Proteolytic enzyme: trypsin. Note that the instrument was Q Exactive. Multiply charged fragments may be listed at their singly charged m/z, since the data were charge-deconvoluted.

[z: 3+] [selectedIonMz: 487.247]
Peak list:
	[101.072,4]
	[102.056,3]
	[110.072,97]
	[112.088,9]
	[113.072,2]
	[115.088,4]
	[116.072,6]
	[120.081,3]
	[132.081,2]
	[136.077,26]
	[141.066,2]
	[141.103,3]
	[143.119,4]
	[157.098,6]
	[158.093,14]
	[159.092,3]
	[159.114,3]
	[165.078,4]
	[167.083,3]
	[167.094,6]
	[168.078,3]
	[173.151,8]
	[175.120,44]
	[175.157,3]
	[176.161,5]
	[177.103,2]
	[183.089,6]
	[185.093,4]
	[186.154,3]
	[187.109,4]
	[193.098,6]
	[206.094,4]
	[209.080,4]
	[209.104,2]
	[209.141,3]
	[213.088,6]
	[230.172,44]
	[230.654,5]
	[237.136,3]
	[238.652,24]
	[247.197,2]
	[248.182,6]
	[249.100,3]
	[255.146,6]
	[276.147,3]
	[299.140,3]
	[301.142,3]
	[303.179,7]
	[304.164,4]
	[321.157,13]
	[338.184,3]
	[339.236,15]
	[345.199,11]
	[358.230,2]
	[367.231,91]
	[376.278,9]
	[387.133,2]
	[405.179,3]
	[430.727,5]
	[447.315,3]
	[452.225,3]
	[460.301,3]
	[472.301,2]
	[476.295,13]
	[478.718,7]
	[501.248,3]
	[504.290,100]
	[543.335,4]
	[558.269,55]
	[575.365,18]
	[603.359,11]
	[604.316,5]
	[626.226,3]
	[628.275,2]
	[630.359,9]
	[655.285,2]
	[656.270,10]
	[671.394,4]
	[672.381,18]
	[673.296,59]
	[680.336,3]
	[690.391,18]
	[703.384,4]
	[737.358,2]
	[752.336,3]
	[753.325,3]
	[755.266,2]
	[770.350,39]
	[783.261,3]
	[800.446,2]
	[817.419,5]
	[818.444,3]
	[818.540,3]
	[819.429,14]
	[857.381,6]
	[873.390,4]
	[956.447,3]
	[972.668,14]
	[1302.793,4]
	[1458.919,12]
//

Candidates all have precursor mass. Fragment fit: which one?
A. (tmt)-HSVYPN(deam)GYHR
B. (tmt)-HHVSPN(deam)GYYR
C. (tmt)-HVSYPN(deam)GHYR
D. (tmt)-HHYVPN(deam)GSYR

B fits best. Per candidate, the matched b and y ions number 2 for A, 12 for B, 3 for C and 6 for D.

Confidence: 0.99
Fragment assignments:
y(1) 175.120
y(2) 338.184
y(3) 501.248
y(4) 558.269
y(5) 673.296
y(6) 770.350
y(7) 857.381
y(8) 956.447
b(1) 367.231
b(2) 504.290
b(3) 603.359
b(4) 690.391
y(1)-NH3 158.093
y(2)-NH3 321.157
y(5)-NH3 656.270
y(6)-NH3 753.325
b(4)-H2O 672.381
a(1) 339.236
a(2) 476.295
a(3) 575.365
int SP-CO 157.098
int VS-CO 159.114
int SP-H2O 167.083
int SP 185.093
int VS 187.109
int HV-CO 209.141
int PN(deam) 213.088
int HV 237.136
immonium H 110.072
immonium R-NH3 112.088
immonium Y 136.077
cleaved tag 230.172